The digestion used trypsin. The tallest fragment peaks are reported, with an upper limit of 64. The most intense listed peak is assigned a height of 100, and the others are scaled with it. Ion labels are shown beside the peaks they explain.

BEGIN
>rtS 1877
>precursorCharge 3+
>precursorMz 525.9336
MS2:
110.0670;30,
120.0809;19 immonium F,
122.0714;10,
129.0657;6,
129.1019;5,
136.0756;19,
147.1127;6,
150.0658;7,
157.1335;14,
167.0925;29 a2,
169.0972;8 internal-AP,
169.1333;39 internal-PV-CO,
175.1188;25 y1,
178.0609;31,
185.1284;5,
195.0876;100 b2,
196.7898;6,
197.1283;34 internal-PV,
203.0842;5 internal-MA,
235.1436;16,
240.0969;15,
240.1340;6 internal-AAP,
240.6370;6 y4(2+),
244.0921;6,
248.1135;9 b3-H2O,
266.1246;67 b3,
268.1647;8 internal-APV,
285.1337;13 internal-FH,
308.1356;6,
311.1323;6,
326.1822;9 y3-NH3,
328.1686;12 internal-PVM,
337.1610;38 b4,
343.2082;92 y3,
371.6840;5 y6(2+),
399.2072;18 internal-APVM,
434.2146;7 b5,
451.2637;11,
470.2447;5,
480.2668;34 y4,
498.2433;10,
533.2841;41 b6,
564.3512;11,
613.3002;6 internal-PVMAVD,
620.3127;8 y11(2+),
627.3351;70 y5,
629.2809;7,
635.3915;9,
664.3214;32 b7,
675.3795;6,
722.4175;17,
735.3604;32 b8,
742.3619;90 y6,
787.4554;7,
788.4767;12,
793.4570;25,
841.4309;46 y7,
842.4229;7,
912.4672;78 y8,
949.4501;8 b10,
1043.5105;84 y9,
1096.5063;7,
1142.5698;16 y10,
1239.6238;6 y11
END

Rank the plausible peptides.
GHAAPVMAVDFHPAR 0.99

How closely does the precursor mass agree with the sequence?
m/z calculated: 525.9331. Resulting error: +0.9 ppm.

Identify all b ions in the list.
b2, b3, b4, b5, b6, b7, b8 and b10.

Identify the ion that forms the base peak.
Peak at m/z 195.0876, assigned b2: the first 2 residues (GH), charge 1+.

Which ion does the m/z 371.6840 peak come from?
At m/z 371.6840: y6(2+), corresponding to the last 6 residues (DFHPAR), charge 2+.